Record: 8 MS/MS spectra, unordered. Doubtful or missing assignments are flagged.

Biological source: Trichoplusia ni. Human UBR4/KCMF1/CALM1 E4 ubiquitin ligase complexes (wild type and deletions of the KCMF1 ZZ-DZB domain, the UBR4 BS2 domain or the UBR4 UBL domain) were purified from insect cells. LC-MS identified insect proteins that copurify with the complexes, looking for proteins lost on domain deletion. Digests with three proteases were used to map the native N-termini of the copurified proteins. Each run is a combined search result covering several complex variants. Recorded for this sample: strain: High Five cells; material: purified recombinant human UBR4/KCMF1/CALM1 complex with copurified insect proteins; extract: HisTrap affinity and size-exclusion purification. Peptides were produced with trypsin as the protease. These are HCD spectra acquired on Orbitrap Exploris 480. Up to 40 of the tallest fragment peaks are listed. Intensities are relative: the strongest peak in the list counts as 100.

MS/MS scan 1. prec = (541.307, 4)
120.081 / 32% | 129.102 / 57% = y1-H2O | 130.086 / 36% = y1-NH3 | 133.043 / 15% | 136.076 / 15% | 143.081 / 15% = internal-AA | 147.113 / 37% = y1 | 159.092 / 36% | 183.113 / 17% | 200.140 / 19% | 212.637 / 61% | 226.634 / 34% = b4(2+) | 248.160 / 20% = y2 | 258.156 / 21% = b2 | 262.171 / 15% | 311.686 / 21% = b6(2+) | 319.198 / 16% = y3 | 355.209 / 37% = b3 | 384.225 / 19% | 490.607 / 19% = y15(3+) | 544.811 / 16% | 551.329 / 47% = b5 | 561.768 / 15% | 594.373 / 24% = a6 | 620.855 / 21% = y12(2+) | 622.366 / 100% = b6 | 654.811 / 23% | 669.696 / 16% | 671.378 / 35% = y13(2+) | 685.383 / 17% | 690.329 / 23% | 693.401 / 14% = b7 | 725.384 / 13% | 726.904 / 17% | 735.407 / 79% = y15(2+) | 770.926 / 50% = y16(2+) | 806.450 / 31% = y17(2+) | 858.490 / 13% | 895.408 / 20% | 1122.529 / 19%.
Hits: {"TRPPVAAGATGLAQRALT[Dehydrated]EATK": "35%", "TRPPVAAGATGLAQRALTE[Dehydrated]ATK": "20%", "TRPPVAAGAT[Dehydrated]GLAQRALTEATK": "20%"}
Same sequence; the site is what is uncertain.

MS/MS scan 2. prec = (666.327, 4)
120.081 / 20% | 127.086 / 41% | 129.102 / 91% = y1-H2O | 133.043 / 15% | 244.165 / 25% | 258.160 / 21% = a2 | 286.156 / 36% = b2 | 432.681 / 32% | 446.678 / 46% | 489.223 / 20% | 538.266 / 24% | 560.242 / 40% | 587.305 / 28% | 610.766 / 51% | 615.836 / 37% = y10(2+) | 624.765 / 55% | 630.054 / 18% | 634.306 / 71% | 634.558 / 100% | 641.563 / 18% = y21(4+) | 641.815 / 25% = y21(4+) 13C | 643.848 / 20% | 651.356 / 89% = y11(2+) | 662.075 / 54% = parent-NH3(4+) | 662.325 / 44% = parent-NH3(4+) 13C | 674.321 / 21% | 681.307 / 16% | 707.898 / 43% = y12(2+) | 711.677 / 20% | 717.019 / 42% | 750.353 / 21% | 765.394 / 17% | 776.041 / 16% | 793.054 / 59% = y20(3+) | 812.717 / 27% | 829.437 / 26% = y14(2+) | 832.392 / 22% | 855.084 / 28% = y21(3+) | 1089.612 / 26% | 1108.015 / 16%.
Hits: {"VWLDPNEINEIANTNSRQNIRK with a calcium ion in place of two protons (+37.947 Da); the site is not settled": "40%"}

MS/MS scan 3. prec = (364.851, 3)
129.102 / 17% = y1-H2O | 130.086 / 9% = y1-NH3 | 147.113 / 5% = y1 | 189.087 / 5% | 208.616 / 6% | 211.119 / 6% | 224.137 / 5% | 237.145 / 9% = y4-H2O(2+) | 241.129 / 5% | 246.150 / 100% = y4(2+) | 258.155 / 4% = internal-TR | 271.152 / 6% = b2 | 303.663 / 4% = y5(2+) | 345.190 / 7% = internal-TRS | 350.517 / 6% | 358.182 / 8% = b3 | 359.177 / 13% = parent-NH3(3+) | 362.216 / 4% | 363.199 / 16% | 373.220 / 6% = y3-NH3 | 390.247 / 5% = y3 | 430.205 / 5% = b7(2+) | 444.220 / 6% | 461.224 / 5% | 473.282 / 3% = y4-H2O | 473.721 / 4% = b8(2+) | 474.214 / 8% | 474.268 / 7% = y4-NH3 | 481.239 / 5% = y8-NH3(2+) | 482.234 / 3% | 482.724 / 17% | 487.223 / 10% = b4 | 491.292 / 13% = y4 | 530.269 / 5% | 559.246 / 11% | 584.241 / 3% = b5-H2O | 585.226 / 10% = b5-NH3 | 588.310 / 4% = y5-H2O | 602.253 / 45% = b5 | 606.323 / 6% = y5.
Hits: {"[Carbamyl]-ARSEDTRSK": "90%"}
Protein match: Small ribosomal subunit protein mS31 (LOC113501796, A0A7E5WDV3); Order not fixed by the main ion series: A1-R2

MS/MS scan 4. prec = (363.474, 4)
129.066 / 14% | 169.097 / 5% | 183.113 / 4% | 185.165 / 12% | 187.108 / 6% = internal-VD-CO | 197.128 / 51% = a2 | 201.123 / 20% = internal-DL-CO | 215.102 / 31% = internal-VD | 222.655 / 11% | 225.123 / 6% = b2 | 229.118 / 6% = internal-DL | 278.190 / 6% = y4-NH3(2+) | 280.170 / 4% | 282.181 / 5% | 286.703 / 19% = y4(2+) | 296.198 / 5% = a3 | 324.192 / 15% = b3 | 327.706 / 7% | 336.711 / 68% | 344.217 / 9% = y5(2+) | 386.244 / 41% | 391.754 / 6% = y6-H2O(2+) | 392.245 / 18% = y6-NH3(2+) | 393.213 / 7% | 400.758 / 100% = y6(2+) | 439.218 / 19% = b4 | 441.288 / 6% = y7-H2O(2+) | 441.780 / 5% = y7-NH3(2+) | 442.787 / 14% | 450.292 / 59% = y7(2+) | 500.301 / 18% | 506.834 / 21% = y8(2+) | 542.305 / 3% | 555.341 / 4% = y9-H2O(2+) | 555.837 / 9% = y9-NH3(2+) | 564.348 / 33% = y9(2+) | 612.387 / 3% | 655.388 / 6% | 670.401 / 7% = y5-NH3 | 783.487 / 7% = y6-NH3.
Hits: {"[Glu->pyro-Glu]-EIVDLVLDRIRK": "75%"}

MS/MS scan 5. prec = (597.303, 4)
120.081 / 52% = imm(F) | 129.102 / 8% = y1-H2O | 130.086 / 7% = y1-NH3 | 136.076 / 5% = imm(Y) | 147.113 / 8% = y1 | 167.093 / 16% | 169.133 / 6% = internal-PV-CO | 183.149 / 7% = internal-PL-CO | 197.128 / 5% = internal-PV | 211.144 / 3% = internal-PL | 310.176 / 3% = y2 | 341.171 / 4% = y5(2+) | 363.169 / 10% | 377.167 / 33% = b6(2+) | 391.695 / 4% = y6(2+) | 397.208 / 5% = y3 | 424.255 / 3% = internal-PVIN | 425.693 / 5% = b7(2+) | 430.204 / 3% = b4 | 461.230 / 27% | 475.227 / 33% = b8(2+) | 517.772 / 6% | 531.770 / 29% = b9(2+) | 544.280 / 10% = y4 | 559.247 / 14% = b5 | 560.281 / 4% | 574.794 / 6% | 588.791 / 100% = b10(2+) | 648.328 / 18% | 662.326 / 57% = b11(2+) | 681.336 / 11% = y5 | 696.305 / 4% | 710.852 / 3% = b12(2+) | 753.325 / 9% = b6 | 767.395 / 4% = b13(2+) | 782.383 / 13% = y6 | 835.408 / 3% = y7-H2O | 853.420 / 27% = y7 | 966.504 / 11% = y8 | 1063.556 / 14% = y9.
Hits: {"RGSEEH[Carbamidomethyl]PVINFPLATHFSYK": "75%"}

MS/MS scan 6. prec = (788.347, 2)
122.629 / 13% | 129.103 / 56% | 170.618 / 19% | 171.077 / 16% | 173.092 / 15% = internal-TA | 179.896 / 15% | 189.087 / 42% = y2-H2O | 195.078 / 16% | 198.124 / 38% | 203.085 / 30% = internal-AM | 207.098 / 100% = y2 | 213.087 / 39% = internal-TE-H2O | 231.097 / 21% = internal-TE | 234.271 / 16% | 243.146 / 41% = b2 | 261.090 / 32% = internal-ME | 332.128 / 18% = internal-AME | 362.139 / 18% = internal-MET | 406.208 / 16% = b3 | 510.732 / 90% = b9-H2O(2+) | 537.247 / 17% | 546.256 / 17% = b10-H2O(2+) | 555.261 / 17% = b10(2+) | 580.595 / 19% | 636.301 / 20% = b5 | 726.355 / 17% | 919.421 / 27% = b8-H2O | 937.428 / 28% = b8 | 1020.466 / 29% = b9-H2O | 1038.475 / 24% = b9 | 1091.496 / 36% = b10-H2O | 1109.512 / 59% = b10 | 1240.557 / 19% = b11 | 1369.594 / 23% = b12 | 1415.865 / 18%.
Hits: {"[Carbamidomethyl]-GKYTEETATAMETS": "60%", "GK[Carbamidomethyl]YTEETATAMETS": "10%"}
Same sequence; the site is what is uncertain.

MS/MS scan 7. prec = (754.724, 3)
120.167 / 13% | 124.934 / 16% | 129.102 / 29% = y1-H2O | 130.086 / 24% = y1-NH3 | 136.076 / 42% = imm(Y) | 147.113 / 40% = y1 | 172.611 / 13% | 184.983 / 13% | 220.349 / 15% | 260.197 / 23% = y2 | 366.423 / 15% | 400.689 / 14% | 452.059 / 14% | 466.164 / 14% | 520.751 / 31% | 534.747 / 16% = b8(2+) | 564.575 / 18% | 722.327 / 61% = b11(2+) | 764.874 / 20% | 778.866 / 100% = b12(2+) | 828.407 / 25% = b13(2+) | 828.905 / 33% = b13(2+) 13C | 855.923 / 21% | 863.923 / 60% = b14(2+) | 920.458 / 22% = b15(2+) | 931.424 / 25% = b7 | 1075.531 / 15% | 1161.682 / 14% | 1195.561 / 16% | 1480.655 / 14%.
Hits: {"[Carbamyl]-ELRLEC[Carbamidomethyl]SHFNNIVALYLK": "65%"}

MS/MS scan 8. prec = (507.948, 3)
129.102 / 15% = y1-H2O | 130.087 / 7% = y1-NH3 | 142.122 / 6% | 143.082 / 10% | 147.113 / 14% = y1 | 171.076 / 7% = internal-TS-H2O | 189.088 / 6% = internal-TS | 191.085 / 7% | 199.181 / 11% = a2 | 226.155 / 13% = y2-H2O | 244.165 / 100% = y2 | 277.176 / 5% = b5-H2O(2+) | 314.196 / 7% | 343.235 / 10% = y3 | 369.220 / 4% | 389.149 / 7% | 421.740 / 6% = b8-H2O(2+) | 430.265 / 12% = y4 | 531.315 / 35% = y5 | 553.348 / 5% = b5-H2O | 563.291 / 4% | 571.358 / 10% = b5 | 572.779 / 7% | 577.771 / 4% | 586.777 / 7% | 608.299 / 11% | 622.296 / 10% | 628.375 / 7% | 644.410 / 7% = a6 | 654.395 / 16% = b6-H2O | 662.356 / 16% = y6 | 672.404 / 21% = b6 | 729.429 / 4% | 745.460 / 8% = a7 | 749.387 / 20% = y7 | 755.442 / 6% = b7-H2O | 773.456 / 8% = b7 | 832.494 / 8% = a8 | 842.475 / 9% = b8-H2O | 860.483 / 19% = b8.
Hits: {"LIRTSTTSMTSVPK": "99%"}
Protein match: 26S proteasome non-ATPase regulatory subunit 2 (LOC113499000, A0A7E5W4C9); Order not fixed by the main ion series: L1-S5